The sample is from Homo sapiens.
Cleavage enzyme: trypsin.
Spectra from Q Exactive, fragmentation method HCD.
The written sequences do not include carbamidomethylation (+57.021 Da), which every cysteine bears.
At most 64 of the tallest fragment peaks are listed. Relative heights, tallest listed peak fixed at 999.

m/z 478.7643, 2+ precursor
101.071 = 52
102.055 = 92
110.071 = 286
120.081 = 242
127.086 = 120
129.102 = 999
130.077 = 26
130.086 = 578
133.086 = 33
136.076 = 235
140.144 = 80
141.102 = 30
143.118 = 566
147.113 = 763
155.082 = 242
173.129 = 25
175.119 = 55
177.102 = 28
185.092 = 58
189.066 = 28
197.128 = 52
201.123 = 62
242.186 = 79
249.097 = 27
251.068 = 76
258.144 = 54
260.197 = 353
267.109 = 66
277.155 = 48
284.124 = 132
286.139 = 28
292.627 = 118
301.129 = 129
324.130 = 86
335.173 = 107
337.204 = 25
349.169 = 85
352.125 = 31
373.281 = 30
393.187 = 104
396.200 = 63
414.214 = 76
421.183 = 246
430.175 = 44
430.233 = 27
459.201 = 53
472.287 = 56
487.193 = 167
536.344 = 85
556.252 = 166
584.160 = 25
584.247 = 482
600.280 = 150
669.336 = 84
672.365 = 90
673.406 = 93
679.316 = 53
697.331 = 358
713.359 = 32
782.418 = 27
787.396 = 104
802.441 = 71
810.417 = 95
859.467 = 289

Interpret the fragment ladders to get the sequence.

The precursor at m/z 478.7643 with charge 2+ has a neutral mass of 955.514 Da.

y series, C-terminal end first, starting from the mass of water plus a proton (19.018):
y1 147.113: +128.095 = K
y2 260.197: +113.084 = L/I
y3 373.281: +113.084 = L/I
y4 536.344: +163.063 = Y
y5 673.406: +137.062 = H
y6 802.441: +129.035 = E
y7 859.467: +57.026 = G
Step from the final y ion to the whole peptide (MH+): 97.05 = P

Starting from a proton (1.007), the b series reads from the N-terminus:
b2 155.082: +154.075 = a mass that would fit G + P
b3 284.124: +129.042 = E
b4 421.183: +137.059 = H
b5 584.247: +163.064 = Y
b6 697.331: +113.084 = L/I
b7 810.417: +113.086 = L/I
Remainder from the last b ion to MH+ minus water: 128.09 = K

The match is the peptide PGEHYILK. Its calculated mass is 955.513 Da. The steps do not tell L from I, so the letters chosen there are not shown by the ladders.

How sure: 99%
Fragment annotation: {"102.055": "imm. E", "110.071": "imm. H", "127.086": "a2+", "129.102": "y1-H2O+", "130.086": "y1-NH3+", "136.076": "imm. Y", "147.113": "y1+", "155.082": "b2+", "242.186": "y2-H2O+", "249.097": "internal EH-H2O", "260.197": "y2+", "267.109": "internal EH", "277.155": "internal YI", "284.124": "b3+", "292.627": "b5++", "301.129": "internal HY", "324.130": "internal GEH", "337.204": "y5++", "349.169": "b6++", "373.281": "y3+", "393.187": "a4+", "414.214": "internal HYI", "421.183": "b4+", "430.175": "internal EHY", "430.233": "y7++", "487.193": "internal GEHY", "536.344": "y4+", "556.252": "a5+", "584.247": "b5+", "669.336": "a6+", "673.406": "y5+", "679.316": "b6-H2O+", "697.331": "b6+", "782.418": "a7+", "802.441": "y6+", "810.417": "b7+", "859.467": "y7+"}